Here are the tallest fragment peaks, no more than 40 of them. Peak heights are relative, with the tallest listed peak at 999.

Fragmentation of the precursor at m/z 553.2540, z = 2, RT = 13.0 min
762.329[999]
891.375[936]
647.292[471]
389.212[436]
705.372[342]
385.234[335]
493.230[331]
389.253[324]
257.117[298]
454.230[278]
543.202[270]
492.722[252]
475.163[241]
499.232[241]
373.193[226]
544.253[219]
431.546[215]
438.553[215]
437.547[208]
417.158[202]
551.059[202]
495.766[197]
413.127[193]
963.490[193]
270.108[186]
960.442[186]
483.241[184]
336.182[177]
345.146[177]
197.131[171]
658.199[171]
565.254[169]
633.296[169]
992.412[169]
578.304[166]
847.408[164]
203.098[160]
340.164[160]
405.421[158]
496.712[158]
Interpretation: LTEDEEGNAK (confidence 99%)
Mass error: -0.0 ppm; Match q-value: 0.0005; Residues the ladder does not order: G7-K10
Fragment assignments:
197.131: b2-18
389.212: y4
475.163: internal-TEDE
496.712: y9^2
544.253: parent-18^2
647.292: y6
762.329: y7
891.375: y8
992.412: y9

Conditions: This sample is of Homo sapiens origin. Sample conditions: strain: FreeStyle 293-F; material: cells; treatment: biotinylated GCGR antagonist; dose: 1 µM; time: 10 min. Protease: trypsin.